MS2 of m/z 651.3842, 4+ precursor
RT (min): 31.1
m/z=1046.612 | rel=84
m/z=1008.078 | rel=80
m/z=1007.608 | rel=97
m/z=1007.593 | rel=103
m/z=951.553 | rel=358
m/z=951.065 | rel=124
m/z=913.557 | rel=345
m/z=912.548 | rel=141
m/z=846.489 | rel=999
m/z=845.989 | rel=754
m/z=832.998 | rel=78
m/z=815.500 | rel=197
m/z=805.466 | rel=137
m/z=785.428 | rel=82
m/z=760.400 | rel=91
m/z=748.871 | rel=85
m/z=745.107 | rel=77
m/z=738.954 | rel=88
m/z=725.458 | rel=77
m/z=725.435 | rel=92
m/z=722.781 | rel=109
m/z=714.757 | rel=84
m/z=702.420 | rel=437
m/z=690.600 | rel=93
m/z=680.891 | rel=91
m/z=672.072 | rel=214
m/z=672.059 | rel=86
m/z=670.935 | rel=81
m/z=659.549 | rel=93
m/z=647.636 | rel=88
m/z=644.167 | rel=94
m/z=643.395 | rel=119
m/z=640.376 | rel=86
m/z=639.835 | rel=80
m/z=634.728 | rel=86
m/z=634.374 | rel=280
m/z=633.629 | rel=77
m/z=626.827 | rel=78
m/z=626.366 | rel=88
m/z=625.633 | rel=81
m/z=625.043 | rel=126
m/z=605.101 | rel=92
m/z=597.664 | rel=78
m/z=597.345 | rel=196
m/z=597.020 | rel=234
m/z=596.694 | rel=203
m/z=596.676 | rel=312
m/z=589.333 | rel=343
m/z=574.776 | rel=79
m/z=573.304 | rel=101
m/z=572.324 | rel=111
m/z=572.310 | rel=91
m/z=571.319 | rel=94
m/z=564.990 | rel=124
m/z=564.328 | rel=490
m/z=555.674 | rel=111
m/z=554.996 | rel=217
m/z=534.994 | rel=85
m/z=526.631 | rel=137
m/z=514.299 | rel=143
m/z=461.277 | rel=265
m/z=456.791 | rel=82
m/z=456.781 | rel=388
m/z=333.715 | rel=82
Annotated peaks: y5 461.277; y6 +Q 589.333; y7 +L 702.420; y8 +L 815.500; y9 +P 912.548; y9²⁺ 456.781; y22⁴⁺ 633.629; b11²⁺ 643.395; b13³⁺ +EY 526.631; b14²⁺ +L 845.989; b14³⁺ 564.328; b15³⁺ +P 596.676; b16²⁺ +L 951.065; b16³⁺ 634.374; b17²⁺ +L 1007.593; b17³⁺ 672.072; b18³⁺ +Q 714.757; b21³⁺ +GKS 805.466; y6-H2O 571.319; y6-NH3 572.310; y10-H2O 1007.608; b14²⁺ isotope 846.489
Putative IDs:
1) ADLKFRIKQKGEYLPLLQGKSLG [90%]
Mods: none
Formula: C120H200N32O32
Theoretical neutral mass: 2601.5006 Da
Share of listed intensity explained: 55%
Cleavages seen: 9 of 22
Protein: Ornithine transcarbamylase, mitochondrial (Otc, P11725)
Position in protein: 61-83

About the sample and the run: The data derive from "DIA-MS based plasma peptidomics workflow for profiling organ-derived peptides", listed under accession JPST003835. Taxon: Mus musculus. Conditions of this sample: material: liver; extract: endogenous peptide extract. Protease treatment was omitted before the peptides were measured. Instrument = timsTOF HT.